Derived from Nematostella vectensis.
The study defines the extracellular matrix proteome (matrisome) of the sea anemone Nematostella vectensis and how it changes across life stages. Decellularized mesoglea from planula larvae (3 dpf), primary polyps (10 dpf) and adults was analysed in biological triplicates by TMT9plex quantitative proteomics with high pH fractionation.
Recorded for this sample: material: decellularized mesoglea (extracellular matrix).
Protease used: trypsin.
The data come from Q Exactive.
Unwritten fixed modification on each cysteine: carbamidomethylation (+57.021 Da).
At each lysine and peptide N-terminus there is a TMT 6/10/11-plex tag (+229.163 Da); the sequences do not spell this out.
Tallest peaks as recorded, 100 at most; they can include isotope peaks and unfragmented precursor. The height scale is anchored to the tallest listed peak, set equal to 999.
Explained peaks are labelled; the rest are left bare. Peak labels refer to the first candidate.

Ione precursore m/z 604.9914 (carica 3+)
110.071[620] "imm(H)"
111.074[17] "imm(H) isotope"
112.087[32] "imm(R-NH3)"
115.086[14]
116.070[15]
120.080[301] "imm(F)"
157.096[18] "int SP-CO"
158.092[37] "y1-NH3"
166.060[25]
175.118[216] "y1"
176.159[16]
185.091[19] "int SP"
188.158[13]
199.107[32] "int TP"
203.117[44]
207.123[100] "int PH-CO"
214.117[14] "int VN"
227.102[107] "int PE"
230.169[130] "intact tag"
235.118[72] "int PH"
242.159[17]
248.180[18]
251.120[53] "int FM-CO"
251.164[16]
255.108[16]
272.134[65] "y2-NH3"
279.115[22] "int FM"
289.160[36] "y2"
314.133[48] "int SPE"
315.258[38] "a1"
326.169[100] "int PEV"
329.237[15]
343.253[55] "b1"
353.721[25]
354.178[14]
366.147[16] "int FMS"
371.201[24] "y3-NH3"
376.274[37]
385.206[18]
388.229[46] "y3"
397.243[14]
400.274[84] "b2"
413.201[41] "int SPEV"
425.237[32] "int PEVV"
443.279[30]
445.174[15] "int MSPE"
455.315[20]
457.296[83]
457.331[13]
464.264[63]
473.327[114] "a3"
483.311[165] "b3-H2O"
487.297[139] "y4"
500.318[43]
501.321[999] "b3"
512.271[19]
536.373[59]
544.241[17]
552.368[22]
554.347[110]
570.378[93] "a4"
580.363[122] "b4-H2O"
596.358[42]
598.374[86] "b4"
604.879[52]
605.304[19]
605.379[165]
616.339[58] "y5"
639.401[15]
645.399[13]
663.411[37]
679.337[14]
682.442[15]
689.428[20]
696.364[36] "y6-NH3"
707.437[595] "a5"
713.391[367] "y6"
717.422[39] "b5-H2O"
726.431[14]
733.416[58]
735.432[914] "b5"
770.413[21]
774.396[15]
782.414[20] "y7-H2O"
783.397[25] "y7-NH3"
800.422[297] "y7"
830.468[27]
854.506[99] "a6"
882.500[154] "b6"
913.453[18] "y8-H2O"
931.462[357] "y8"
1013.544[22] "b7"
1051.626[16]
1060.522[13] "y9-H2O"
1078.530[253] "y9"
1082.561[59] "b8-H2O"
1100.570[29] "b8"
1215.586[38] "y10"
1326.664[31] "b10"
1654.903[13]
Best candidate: LGTPHFMSPEVVNR
Confidence in the match: secure
Modifications: only the fixed ones
Molecular formula: C78[13C]4H130N21[15N]O22S
Calculated mass: 1811.9555 Da
Source protein: Peripheral plasma membrane protein CASK (NEMVEDRAFT_v1g209174, A7SAA1)
Location: 186-199